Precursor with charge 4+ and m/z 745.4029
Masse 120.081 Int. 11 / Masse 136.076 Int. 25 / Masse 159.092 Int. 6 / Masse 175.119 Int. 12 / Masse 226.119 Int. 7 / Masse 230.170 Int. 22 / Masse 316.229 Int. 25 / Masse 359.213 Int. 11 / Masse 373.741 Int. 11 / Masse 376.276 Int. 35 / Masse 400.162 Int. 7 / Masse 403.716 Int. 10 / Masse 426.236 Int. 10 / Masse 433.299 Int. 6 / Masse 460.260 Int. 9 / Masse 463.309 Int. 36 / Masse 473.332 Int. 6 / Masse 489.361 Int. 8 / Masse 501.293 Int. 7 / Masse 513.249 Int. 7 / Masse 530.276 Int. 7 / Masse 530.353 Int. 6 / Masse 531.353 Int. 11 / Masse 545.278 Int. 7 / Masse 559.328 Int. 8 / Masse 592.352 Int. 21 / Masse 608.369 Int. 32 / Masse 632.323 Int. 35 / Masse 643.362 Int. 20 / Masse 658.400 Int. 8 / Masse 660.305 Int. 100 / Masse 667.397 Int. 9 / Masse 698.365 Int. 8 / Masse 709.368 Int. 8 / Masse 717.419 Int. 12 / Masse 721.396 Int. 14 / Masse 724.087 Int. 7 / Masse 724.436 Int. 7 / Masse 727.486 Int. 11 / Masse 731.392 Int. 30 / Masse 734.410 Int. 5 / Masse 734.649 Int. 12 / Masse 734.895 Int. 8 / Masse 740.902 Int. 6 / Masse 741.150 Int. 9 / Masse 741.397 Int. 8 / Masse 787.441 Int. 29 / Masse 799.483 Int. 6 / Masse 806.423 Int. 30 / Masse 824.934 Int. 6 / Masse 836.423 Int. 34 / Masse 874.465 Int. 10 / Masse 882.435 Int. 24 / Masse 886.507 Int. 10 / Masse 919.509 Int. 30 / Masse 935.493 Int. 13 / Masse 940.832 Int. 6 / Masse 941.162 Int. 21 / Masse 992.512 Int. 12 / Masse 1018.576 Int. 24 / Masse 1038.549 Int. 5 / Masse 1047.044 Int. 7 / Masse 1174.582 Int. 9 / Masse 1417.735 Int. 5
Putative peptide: (tmt)-ETVVEVPQVTWEDIGGLEDVK(tmt)R and a sodium ion in place of a proton (+21.982 Da), position not fixed by the fragments, probability 90%
Organism: Rattus norvegicus; Precursor neutral mass: 2977.582 Da
Peaks accounted for: 608.37 = y9^2; 731.39 = y17^3; 787.44 = b5; 316.23 = y3^2; 230.17 = whole tag; 175.12 = y1; 373.74 = y4^2; 359.21 = b1; 426.24 = internal PQVT; 886.51 = b6; 741.15 = p-NH3^4; 460.26 = b2; 741.40 = y11^2; 658.40 = b4; 698.37 = y16^3; 559.33 = b3; 1047.04 = y16^2; 159.09 = immonium W; 740.90 = p-H2O^4; 1038.55 = y16-NH3^2

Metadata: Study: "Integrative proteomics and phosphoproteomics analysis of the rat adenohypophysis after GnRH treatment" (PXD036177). The sample material stems from Rattus norvegicus. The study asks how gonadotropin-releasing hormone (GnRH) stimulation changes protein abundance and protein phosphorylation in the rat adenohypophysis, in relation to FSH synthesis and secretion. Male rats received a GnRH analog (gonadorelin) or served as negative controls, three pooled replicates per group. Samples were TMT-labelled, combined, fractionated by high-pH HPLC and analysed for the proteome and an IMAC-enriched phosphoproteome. The sample: material: adenohypophysis; multiplexed conditions: negative control and GnRH (gonadorelin) treated. Digestion was done with trypsin. For these measurements the instrument was Q Exactive HF and fragmentation was done by HCD.